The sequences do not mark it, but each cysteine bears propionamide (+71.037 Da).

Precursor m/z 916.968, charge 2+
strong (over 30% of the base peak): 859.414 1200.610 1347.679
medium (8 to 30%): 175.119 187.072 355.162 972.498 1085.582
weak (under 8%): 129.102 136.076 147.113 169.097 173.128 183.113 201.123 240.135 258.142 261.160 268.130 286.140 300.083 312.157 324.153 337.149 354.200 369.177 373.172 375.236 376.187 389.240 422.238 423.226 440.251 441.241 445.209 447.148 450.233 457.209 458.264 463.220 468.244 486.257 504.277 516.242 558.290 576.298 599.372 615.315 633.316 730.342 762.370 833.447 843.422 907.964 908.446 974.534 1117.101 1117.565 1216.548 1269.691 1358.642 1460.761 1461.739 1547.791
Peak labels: {"859.414": "y7", "1347.679": "y11", "1200.610": "b11", "972.498": "y8", "1085.582": "y9", "187.072": "b2", "355.162": "b4-H2O", "175.119": "y1", "468.244": "b5-H2O", "201.123": "SL internal", "1460.761": "y12", "1547.791": "y13", "633.316": "b6", "504.277": "y4", "286.140": "b3", "173.128": "SL-CO internal", "376.187": "LFD internal", "843.422": "b8-H2O", "463.220": "SLFD internal", "458.264": "a5", "373.172": "b4", "375.236": "y3", "762.370": "y6", "258.142": "a3", "615.315": "b6-H2O", "268.130": "b3-H2O", "730.342": "b7-H2O", "486.257": "b5", "908.446": "parent-NH3++", "907.964": "parent-H2O++", "183.113": "SL-H2O internal", "261.160": "LF internal"}
Candidate peptides:
* EGVSLFDLLPEEESLR [0.99]
Modified residues: none; Theoretical neutral mass: 1831.9204 Da; Intensity explained: 76%; Bonds covered: 13 of 15; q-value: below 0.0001; Protein's organism: Bos taurus; Observed mass: 1831.921 Da

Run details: Species: Bos taurus. Sample conditions: strain: German Holstein; material: kidney cortex and medulla; medium: total mixed ration, 15% crude protein. The proteins had been digested by trypsin. Mass spectrometer used: Q Exactive HF.